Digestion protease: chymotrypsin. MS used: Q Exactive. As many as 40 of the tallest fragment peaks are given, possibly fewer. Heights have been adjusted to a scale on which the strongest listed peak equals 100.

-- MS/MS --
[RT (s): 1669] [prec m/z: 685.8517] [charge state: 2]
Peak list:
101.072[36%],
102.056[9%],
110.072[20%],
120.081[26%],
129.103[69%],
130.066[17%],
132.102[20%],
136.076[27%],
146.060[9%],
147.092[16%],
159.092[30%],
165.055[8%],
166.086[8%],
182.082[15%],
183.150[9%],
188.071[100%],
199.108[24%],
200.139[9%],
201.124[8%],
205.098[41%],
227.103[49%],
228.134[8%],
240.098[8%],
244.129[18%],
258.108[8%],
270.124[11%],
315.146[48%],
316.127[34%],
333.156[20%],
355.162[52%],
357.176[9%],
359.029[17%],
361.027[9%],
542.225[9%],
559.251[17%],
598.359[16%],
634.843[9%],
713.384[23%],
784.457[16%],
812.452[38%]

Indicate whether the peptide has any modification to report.
Nope.

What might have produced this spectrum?
#1 KLENIDVPEQW - 99%

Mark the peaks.
* 101.072 = imm. Q
* 102.056 = imm. E
* 159.092 = imm. W
* 205.098 = y1
* 315.146 = y2-H2O
* 316.127 = y2-NH3
* 333.156 = y2
* 355.162 = PEQ internal
* 357.176 = LEN internal
* 542.225 = y4-NH3
* 559.251 = y4
* 598.359 = b5
* 713.384 = b6
* 784.457 = a7
* 812.452 = b7

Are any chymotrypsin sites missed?
1, after L2.